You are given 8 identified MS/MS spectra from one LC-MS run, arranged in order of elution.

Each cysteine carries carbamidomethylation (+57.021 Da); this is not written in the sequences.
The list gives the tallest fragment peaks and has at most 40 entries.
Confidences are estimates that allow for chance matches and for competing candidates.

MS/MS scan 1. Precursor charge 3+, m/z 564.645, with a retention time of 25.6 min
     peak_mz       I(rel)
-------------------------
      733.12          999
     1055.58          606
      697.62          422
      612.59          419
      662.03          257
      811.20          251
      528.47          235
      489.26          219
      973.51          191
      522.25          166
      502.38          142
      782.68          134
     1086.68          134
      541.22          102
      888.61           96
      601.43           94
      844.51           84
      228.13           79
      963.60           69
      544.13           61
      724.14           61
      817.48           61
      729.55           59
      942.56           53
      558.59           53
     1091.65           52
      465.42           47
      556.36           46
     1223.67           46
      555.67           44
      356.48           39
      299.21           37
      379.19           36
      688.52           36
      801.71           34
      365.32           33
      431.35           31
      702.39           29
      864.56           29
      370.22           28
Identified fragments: y3 +QKR at 431.35 | y4 +A at 502.38 | y5 +V at 601.43 | y6 +Q at 729.55 | y6++ at 365.32 | y7 +D at 844.51 | y8 +E at 973.51 | y9 +I at 1086.68 | y9++ at 544.13 | y10 +H at 1223.67 | y10++ at 612.59 | y11++ +V at 662.03 | y12++ +A at 697.62 | y12+++ at 465.42 | y13++ +A at 733.12 | y13+++ at 489.26 | y14++ +V at 782.68 | y14+++ at 522.25 | y15++ +G at 811.20 | y15+++ at 541.22 | b3 +AGV at 228.13 | b4 +A at 299.21 | b5 +A at 370.22 | b10 at 963.60 | b11 +Q at 1091.65 | y12-H2O++ at 688.52 | y13-H2O++ at 724.14
Putative peptide: AGVAAVHIEDQVAQKR, confident, 99%
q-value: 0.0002

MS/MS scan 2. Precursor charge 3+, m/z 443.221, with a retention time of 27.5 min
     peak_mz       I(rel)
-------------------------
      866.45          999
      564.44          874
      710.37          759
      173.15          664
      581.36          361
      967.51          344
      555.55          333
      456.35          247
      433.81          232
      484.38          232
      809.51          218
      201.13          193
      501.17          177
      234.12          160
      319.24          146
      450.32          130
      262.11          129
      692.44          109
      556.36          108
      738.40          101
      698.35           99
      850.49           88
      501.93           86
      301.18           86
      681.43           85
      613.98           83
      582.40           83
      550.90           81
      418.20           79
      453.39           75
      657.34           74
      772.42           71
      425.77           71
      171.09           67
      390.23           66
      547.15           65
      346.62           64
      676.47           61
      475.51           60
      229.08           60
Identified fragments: y3 +FRK at 450.32 | y4 +M at 581.36 | y5 +E at 710.37 | y6 +V at 809.51 | y7 +G at 866.45 | y7++ at 433.81 | y8 +T at 967.51 | y8++ at 484.38 | y9++ +C at 564.44 | y10++ +V at 613.98 | b2 +TV at 201.13 | y5-H2O++ at 346.62 | a2 at 173.15 | y4 13C at 582.40
Putative peptide: TVCTGVEMFRK, confident, 99%
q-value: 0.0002

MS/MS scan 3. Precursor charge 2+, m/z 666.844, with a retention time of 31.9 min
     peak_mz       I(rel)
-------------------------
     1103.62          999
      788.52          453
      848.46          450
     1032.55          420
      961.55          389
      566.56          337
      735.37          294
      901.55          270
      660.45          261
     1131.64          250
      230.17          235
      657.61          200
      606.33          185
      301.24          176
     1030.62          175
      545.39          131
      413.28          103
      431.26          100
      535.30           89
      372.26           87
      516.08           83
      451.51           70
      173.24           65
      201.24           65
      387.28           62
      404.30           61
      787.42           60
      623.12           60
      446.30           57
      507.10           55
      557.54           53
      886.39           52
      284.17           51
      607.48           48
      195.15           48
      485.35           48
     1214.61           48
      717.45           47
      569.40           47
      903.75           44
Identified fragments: y3 +QEK at 404.30 | y4 +M at 535.30 | y5 +A at 606.33 | y6 +E at 735.37 | y7 +L at 848.46 | y8 +L at 961.55 | y9 +A at 1032.55 | y10 +A at 1103.62 | b2 +TQ at 230.17 | b3 +A at 301.24 | b4 +A at 372.26 | b5 +L at 485.35 | y3-NH3 at 387.28 | y6-H2O at 717.45 | y11-NH3 at 1214.61 | b3-NH3 at 284.17 | a9 at 901.55 | precursor-H2O++ at 657.61 | y5 13C at 607.48
Putative peptide: TQAALLEAMQEK, confident, 99%
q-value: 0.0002

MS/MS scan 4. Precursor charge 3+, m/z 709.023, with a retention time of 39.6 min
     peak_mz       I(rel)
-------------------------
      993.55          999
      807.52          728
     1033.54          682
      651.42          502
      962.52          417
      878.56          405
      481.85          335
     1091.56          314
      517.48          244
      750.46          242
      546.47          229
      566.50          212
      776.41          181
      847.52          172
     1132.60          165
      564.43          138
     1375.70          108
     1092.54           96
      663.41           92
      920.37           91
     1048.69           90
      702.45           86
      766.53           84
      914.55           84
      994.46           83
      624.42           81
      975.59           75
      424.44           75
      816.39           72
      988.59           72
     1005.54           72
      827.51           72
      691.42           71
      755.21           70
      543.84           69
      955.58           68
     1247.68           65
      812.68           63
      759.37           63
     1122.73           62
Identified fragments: y4 at 564.43 | y5 +S at 651.42 | y6 +V at 750.46 | y7 +G at 807.52 | y8 +A at 878.56 | y9 +D at 993.55 | b6 at 663.41 | b7 +L at 776.41 | b8 +A at 847.52 | b8++ at 424.44 | b9 +D at 962.52 | b9++ at 481.85 | b10 +A at 1033.54 | b10++ at 517.48 | b11 +V at 1132.60 | b12 +D at 1247.68 | b12++ at 624.42 | b14 +AG at 1375.70 | y9-H2O at 975.59 | a10 at 1005.54 | y9 13C at 994.46
Putative peptide: LAHDEPLADAVDAGVSFIER, confident, 99%
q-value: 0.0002

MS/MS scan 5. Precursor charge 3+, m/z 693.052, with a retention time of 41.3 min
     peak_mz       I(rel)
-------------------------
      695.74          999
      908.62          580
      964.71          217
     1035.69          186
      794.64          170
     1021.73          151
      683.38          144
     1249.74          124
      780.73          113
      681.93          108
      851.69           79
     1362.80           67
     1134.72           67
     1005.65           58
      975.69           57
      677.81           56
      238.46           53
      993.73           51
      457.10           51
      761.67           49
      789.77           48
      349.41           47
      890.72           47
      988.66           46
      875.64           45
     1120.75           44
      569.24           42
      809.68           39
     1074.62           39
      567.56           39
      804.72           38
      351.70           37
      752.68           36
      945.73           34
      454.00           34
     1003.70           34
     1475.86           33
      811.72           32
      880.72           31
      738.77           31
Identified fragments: y10 at 964.71 | y11 +A at 1035.69 | y12 +V at 1134.72 | y13 +D at 1249.74 | y14 +L at 1362.80 | y14++ at 681.93 | y15 +L at 1475.86 | y15++ at 738.77 | b16++ at 804.72 | b13-H2O++ or b13-NH3++ at 683.38 | y8 or y16-NH3++ at 794.64
Putative peptide: YVPIELLDVAGLVPGAHEGK, fairly confident, 90%
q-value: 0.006

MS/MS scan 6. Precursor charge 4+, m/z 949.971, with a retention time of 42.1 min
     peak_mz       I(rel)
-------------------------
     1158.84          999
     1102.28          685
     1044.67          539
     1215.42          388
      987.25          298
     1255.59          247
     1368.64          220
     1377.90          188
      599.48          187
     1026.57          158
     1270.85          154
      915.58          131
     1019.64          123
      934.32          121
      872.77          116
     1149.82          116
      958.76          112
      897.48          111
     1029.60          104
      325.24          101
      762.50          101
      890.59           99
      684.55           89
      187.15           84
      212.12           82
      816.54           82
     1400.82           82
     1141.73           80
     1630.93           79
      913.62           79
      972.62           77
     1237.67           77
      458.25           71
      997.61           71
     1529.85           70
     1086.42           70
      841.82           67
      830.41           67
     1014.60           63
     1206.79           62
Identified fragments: y5 at 599.48 | y6 +Y at 762.50 | y7 +K at 890.59 | y8 +E at 1019.64 | y11 +MLH at 1400.82 | y12 +E at 1529.85 | y13 +T at 1630.93 | y14++ +L at 872.77 | y16++ +GD at 958.76 | y17++ +G at 987.25 | y18++ +D at 1044.67 | y19++ +D at 1102.28 | y20++ +L at 1158.84 | y21++ +I at 1215.42 | b5 at 458.25 | b9 at 915.58 | b11 +EP at 1141.73 | b12 +N at 1255.59 | b13 +L at 1368.64 | y20-H2O++ at 1149.82 | b4-H2O at 325.24 | b9-H2O at 897.48 | b10-H2O at 1026.57 | b12-H2O at 1237.67 | a2 or y3++ at 187.15
Putative peptide: TIGADVDGWEPNLILDDGGDLTEMLHEKYPEILK, confident, 99%
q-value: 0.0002

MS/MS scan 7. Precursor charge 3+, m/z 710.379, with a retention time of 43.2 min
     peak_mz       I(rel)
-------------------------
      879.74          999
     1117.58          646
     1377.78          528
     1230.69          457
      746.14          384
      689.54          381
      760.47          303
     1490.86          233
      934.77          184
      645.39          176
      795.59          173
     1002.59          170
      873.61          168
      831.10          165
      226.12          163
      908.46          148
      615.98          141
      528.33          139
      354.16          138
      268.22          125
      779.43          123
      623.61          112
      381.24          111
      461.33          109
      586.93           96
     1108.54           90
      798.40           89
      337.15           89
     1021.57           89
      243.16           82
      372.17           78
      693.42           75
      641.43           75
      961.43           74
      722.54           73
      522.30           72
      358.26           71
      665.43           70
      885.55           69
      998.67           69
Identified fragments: y4 at 461.33 | y6 +AI at 645.39 | y7 +D at 760.47 | y8 +I at 873.61 | y9 +E at 1002.59 | y10 +D at 1117.58 | y11 +I at 1230.69 | y11++ at 615.98 | y12 +F at 1377.78 | y12++ at 689.54 | y13 +L at 1490.86 | y13++ at 746.14 | y14++ +V at 795.59 | y15++ +A at 831.10 | y16++ +P at 879.74 | y16+++ at 586.93 | b3 +ENQ at 372.17 | y17-H2O++ at 934.77 | b2-H2O at 226.12 | b3-H2O at 354.16 | b5-H2O at 522.30
Putative peptide: ENQPAVLFIDEIDAIASKR, confident, 99%
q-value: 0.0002

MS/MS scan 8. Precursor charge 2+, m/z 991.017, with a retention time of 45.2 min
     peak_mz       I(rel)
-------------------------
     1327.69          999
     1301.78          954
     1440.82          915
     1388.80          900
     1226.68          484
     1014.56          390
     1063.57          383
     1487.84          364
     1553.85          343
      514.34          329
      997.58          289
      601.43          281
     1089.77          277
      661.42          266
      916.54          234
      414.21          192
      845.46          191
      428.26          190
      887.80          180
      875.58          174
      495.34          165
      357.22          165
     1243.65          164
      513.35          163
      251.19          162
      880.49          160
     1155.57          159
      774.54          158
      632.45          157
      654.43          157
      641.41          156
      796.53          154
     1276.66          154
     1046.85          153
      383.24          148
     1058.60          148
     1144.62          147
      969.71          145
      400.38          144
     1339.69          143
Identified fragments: y5 at 601.43 | y7 +ED at 845.46 | y8 +A at 916.54 | y9 +F at 1063.57 | y10 +Y at 1226.68 | y11 +T at 1327.69 | y12 +I at 1440.82 | y13 +I at 1553.85 | b5 at 428.26 | b7 +II at 654.43 | a6 at 513.35 | a5 or y3-NH3 at 400.38
Putative peptide: AGADLIITYFAEDLAERL, fairly confident, 90%
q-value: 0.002

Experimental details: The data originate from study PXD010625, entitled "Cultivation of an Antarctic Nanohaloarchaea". Conditions of this sample: run type: fraction series; organism: Candidatus Nanohaloarchaeum antarcticus with Halorubrum lacusprofundi (enrichment co-culture); material: cells (whole cell protein extract); extract: SDS-PAGE gel slice, in-gel trypsin digest; fraction: gel slice below 52 kDa. Digestion of the proteins employed trypsin. The peptides were measured on Orbitrap Fusion Lumos. Fragments were measured at unit resolution, so match them within 0.5 m/z.